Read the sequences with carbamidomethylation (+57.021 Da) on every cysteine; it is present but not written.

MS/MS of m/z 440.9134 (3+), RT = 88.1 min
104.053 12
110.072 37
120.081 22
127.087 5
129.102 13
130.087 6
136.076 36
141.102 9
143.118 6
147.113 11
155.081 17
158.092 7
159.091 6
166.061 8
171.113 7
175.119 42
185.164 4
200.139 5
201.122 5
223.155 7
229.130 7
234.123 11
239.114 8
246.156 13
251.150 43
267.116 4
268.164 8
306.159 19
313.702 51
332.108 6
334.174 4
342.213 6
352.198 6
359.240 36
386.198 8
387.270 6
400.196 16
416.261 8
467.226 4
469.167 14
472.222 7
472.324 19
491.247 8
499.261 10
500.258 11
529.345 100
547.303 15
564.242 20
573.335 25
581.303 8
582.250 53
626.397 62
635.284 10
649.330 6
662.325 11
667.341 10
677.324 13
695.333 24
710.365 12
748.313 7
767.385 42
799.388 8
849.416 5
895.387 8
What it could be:
#1 LHTDDLPGILAR, 99%
Modified residues: none; Formula: C58H97N17O18; Calculated monoisotopic mass: 1319.7197 Da; Mass error: -1.0 ppm; Bond coverage: 10 of 11; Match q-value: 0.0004; Observed mass: 1319.718 Da; Residues whose order the peaks leave open: L1-H2
Peak annotations: 175.119 is y(1), 246.156 is y(2), 359.240 is y(3), 472.324 is y(4), 529.345 is y(5), 626.397 is y(6), 313.702 is y(6)^2+, 251.150 is b(2), 352.198 is b(3), 467.226 is b(4), 582.250 is b(5), 695.333 is b(6), 849.416 is b(8), 158.092 is y(1)-17, 229.130 is y(2)-17, 342.213 is y(3)-17, 564.242 is b(5)-18, 677.324 is b(6)-18, 223.155 is a(2), 667.341 is a(6), 127.087 is PG-28 internal, 143.118 is GI-28 internal, 155.081 is PG internal, 171.113 is GI internal, 239.114 is HT internal, 268.164 is LPG internal, 332.108 is TDD internal, 469.167 is HTDD internal, 110.072 is imm. H

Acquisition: Sample species: Mus musculus. Conditions of this sample: genotype: wild type; material: heart; extract: integral membrane fraction (carbonate-extracted); time: adult. enzyme=trypsin.